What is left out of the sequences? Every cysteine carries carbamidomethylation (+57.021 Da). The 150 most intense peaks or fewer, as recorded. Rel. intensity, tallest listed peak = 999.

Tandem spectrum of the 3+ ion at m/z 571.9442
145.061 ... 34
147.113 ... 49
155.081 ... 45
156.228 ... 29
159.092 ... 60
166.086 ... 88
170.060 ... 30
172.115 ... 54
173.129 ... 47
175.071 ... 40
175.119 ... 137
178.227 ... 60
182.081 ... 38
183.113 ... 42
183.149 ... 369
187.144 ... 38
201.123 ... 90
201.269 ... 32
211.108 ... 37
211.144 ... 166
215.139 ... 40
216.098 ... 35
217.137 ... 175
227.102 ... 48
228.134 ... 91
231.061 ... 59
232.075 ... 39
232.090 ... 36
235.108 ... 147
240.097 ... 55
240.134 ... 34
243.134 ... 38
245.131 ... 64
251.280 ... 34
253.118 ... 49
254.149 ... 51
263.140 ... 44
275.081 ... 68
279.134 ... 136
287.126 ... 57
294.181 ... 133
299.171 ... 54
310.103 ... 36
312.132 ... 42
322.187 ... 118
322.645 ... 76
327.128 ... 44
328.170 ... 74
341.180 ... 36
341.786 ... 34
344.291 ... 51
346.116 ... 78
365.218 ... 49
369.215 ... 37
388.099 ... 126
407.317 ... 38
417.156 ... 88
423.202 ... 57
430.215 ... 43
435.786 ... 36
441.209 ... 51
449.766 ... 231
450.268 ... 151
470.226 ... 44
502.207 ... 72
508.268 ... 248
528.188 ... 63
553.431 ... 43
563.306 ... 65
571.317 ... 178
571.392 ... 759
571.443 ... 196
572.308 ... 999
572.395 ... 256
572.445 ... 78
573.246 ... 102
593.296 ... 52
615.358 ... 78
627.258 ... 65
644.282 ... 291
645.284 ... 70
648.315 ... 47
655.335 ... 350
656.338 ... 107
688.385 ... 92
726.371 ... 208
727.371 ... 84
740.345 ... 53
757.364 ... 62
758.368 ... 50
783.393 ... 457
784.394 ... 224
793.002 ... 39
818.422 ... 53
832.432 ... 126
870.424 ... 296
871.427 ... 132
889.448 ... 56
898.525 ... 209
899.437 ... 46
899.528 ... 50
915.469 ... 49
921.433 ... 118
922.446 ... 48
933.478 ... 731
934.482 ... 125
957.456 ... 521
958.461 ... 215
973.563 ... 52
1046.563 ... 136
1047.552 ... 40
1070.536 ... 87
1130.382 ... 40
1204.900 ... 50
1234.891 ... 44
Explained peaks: 175.119 [y1 +R], 322.187 [y2 +F], 508.268 [y3 +W], 655.335 [y4 +F], 328.170 [y4 2+], 726.371 [y5 +A], 783.393 [y6 +G], 870.424 [y7 +S], 957.456 [y8 +S], 1070.536 [y9 +L], 228.134 [b2 +VQ], 502.207 [b4 +NC], 644.282 [b6 +AA], 757.364 [b7 +L], 470.226 [y8-H2O 2+], 211.108 [b2-NH3], 627.258 [b6-NH3], 740.345 [b7-NH3], 216.098 [internal SGA], 232.090 [internal SSG], 346.116 [internal NCA], 417.156 [internal NCAA], 159.092 [imm. W], 645.284 [b6 isotope], 656.338 [y4 isotope], 727.371 [y5 isotope], 758.368 [b7 isotope], 784.394 [y6 isotope], 871.427 [y7 isotope], 958.461 [y8 isotope]
Interpretation: VQNCAALSSGAFWFR 0.99
Elemental formula: C77H112N22O21S
Calculated mass: 1712.8093 Da
Explained intensity: 33%
Cleavages seen: 11 of 14
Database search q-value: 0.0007
Taxon: Homo sapiens
Precursor neutral mass: 1712.811 Da
Residues whose order the peaks leave open: V1-Q2, N3-C4

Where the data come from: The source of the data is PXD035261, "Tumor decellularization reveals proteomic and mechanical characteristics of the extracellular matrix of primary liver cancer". Species: Homo sapiens. The study characterizes the extracellular matrix of primary liver cancers (hepatocellular carcinoma and cholangiocarcinoma) by decellularizing tumor and adjacent liver tissue and profiling the matrix proteome, alongside mechanical testing. Tumor and adjacent non-tumor matrix scaffolds from patients were analyzed by label-free proteomics, some with repeat injections. Protease: trypsin. Acquisition: HCD on Orbitrap Fusion Lumos.